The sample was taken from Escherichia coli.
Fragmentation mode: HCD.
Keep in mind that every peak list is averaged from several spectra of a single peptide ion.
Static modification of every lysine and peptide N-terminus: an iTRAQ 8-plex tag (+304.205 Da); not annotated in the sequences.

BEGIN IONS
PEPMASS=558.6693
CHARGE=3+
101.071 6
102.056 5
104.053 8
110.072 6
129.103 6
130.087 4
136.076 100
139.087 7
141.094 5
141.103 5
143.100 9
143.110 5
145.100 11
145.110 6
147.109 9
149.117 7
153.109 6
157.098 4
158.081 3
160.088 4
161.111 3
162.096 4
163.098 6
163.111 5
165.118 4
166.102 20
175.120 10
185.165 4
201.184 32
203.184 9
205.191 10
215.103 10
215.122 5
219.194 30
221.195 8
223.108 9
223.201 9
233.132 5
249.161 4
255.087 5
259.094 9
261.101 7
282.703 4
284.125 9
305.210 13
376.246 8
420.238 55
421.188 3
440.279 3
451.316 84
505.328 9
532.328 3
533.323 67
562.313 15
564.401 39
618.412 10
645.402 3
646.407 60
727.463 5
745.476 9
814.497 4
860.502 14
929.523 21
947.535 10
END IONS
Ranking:
- DLIVDSYIK: very strong, 99%
Elemental formula: C63[13C]14H128N16[15N]2O22
Matched intensity: 59%
Backbone bonds with an ion: 8 of 8
From protein: Modulator of FtsH protease HflC (hflC, P0ABC3)
Peak assignments:
* 451.316 = y1
* 564.401 = y2
* 282.703 = y2^2+
* 727.463 = y3
* 814.497 = y4
* 929.523 = y5
* 420.238 = b1
* 533.323 = b2
* 646.407 = b3
* 745.476 = b4
* 860.502 = b5
* 947.535 = b6
* 505.328 = a2
* 618.412 = a3
* 215.103 = int VD
* 136.076 = immonium Y
* 305.210 = intact tag